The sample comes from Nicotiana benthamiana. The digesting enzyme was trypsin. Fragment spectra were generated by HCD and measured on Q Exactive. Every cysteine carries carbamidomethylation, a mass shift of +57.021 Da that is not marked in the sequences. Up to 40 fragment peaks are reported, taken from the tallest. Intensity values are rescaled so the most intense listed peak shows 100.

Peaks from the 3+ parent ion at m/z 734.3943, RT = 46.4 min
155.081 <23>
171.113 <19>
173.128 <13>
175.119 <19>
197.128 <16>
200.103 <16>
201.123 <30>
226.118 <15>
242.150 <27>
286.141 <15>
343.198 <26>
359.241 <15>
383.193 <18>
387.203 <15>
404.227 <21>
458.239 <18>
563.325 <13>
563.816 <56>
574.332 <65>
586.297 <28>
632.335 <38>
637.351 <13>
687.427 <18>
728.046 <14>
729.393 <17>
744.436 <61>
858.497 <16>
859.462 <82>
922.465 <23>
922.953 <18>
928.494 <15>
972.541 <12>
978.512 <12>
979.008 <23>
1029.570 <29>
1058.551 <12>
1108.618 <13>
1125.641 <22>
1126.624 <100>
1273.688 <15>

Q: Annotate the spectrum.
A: y12+ = 1126.624, y9+ = 859.462, y6+ = 574.332, y8+ = 744.436, y12++ = 563.816, int(VT) = 201.123, y11+ = 1029.570, int(PAFAAQ) = 586.297, b3+ = 242.150, b4+ = 343.198, int(PG) = 155.081, y4+ = 404.227, y1+ = 175.119, int(AV) = 171.113, int(PGLN[+0.9840]) = 383.193, int(PAFAA) = 458.239, b8+ = 729.393, int(AQ) = 200.103, b10+ = 928.494, y13+ = 1273.688, int(GLN[+0.9840]) = 286.141, y4-NH3+ = 387.203, y13++ = 637.351, int(VT-CO) = 173.128, y12-H2O+ = 1108.618, y10+ = 972.541

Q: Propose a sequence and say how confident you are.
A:
1. AAVTPAFAAQFPGLN[+0.9840]GLGLSAAR - near certain, 99%

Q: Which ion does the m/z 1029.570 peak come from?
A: Identity of m/z 1029.570: y11+ - the last 11 residues (GLNGLGLSAAR), charge 1+.

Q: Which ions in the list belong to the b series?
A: b3, b4, b8 and b10.